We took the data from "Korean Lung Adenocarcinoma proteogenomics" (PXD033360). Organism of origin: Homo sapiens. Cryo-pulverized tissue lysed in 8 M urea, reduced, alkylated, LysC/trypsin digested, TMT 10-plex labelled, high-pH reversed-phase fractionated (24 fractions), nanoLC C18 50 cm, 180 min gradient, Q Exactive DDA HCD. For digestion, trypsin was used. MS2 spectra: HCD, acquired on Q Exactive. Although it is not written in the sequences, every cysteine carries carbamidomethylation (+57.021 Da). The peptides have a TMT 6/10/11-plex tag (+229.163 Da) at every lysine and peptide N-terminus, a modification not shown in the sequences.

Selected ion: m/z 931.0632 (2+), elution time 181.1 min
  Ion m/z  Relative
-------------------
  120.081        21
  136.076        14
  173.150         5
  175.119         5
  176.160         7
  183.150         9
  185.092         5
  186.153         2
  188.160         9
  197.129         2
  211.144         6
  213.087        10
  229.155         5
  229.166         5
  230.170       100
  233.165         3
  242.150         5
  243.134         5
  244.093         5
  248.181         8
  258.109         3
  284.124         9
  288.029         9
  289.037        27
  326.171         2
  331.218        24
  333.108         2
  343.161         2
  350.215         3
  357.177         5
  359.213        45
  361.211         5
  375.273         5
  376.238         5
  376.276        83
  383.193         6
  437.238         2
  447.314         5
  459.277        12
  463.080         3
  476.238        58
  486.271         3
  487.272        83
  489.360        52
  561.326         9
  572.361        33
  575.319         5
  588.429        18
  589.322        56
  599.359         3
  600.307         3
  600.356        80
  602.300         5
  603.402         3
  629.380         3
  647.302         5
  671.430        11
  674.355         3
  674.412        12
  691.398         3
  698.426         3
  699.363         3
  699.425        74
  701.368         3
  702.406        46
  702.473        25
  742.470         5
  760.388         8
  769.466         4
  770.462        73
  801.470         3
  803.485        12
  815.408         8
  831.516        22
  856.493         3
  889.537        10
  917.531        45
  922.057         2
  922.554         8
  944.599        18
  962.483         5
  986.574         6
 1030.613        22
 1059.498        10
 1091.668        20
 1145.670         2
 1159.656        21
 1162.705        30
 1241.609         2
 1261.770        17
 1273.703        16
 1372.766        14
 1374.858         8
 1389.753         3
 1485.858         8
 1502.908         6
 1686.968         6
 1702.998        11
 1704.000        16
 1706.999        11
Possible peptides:
1) EQLVAFLENVLK | 0.99
Modifications: only the fixed ones
Precursor mass error: -0.4 ppm
Matched intensity: 67%
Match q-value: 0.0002
Protein: DNA polymerase subunit gamma-2 (POLG2, Q9UHN1)
Organism: Homo sapiens
Measured neutral mass: 1860.112 Da
Peak annotations: 120.081 is Imm-F; 230.170 is cleaved tag; 242.150 is internal-QL; 243.134 is internal-LE; 244.093 is internal-EN; 331.218 is a1; 343.161 is internal-ENV; 357.177 is internal-LEN; 359.213 is b1; 376.276 is y1; 459.277 is a2; 487.272 is b2; 489.360 is y2; 572.361 is a3; 588.429 is y3; 600.356 is b3; 671.430 is a4; 699.425 is b4; 702.473 is y4; 742.470 is a5; 770.462 is b5; 831.516 is y5; 889.537 is a6; 917.531 is b6; 922.057 is parent-H2O^2; 922.554 is parent-NH3^2; 944.599 is y6; 1030.613 is b7; 1091.668 is y7; 1145.670 is y8-NH3; 1159.656 is b8; 1162.705 is y8; 1261.770 is y9; 1273.703 is b9; 1372.766 is b10; 1374.858 is y10; 1485.858 is b11; 1502.908 is y11